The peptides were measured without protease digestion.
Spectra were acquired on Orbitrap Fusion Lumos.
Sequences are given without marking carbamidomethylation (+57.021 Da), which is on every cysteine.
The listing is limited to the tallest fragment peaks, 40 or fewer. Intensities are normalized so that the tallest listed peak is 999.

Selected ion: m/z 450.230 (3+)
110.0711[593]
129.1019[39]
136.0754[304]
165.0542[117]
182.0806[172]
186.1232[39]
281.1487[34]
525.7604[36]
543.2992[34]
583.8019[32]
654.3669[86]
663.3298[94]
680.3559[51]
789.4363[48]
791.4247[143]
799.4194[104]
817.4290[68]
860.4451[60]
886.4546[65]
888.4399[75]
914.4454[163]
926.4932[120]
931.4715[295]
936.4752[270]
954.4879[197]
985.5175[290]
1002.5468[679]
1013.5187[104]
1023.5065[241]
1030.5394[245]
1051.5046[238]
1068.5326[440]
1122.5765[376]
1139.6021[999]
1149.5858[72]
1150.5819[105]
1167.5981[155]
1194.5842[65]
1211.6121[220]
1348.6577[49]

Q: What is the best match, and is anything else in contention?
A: HPRTGNKYNVY (very high, 99%)

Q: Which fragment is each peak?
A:
immonium H	110.07
immonium Y	136.08
y1	182.08
y2	281.15
b9-H2O^2+	525.76
internal PRTGNK	654.37
b6	663.33
b7	791.42
a8	926.49
b8-H2O	936.48
b8	954.49
b9-NH3	1051.50
b9	1068.53
a10	1139.60
b10-H2O	1149.59
b10-NH3	1150.58
b10	1167.60
y10-NH3	1194.58
y10	1211.61